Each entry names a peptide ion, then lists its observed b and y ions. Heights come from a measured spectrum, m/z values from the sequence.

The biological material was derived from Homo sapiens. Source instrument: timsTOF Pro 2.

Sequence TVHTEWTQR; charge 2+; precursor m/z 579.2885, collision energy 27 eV
338.18 555 b3
404.23 397 y3
439.23 747 b4
568.27 683 b5
590.30 222 y4
719.35 452 y5
754.35 47 b6
820.39 999 y6
855.40 376 b7
957.45 230 y7

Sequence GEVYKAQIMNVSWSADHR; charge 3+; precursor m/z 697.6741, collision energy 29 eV
312.18 529 y2
386.18 505 y6++
388.70 370 b7++
429.70 497 y7++
449.20 328 b4
498.24 372 y4
510.76 375 b9++
567.78 564 b10++
585.27 999 y5
617.32 408 b11++
648.34 139 b6
660.83 375 b12++
722.34 748 y12++
757.86 500 y13++
771.35 706 y6
776.39 222 b7
821.91 275 y14++
858.39 700 y7
889.48 352 b8
903.44 591 y15++
952.98 319 y16++
957.45 304 y8
1020.52 136 b9
1071.50 177 y9
1134.56 174 b10
1320.66 195 b12

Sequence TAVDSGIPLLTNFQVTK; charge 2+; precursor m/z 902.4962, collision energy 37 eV
248.16 181 y2
347.23 316 y3
387.19 244 b4
474.22 171 b5
531.24 532 b6
622.36 151 y5
644.33 779 b7
736.40 191 y6
741.38 135 b8
837.45 345 y7
854.46 145 b9
950.53 157 y8
967.55 300 b10
1063.61 133 y9
1068.59 128 b11
1160.67 999 y10
1273.75 132 y11
1329.70 32 b13
1330.77 133 y12
1417.80 138 y13
1457.76 87 b14
1532.83 35 y14
1556.83 196 b15
1631.90 77 y15

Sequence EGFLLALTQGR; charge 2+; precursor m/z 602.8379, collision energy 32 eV
334.14 622 b3
447.22 492 b4
461.25 999 y4
574.33 478 y5
645.37 521 y6
758.45 579 y7
871.54 565 y8

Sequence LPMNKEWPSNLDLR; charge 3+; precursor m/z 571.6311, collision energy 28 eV
288.20 535 y2
342.18 649 b3
403.23 649 y3
407.72 999 y7++
516.31 442 y4
630.36 342 y5
686.35 828 y11++
717.39 314 y6
751.87 507 y12++
800.40 492 y13++
814.44 657 y7
899.44 407 b7
1000.52 792 y8
1129.56 250 y9

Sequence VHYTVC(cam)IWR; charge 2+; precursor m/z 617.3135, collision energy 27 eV
237.13 347 b2
361.20 135 y2
400.20 346 b3
474.28 106 y3
501.25 156 b4
600.31 102 b5
634.31 164 y4
733.38 227 y5
760.34 85 b6
834.43 974 y6
873.43 111 b7
997.49 999 y7
1059.51 60 b8
1134.55 43 y8

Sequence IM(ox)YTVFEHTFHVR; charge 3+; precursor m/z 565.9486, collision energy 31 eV
398.71 999 y6++
463.24 307 y7++
519.24 782 b8++
525.24 505 b4
536.77 475 y8++
558.31 319 y4
586.30 782 y9++
636.83 523 y10++
659.36 530 y5
718.36 500 y11++
791.88 722 y12++
796.42 403 y6
900.42 614 b7
925.46 451 y7
1072.53 325 y8
1272.65 325 y10

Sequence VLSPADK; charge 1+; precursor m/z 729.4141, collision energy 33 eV
262.14 425 y2
300.19 732 b3
333.18 496 y3
397.24 472 b4
430.23 999 y4
517.26 440 y5
583.31 488 b6

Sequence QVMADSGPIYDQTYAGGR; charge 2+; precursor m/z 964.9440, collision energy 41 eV
228.13 687 b2
289.16 178 y3
359.17 687 b3
523.26 482 y5
545.24 714 b5
632.27 874 b6
689.29 847 b7
867.40 999 y8
899.43 464 b9
1030.46 767 y9
1240.60 606 y11
1297.62 419 y12
1499.68 384 y14

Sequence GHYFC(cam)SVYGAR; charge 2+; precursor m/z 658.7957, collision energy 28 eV
195.09 302 b2
358.15 563 b3
466.24 694 y4
505.22 999 b4
565.31 419 y5
652.34 577 y6
665.25 251 b5
812.37 566 y7
959.44 402 y8
1014.41 364 b8
1071.44 275 b9
1122.50 450 y9
1142.47 254 b10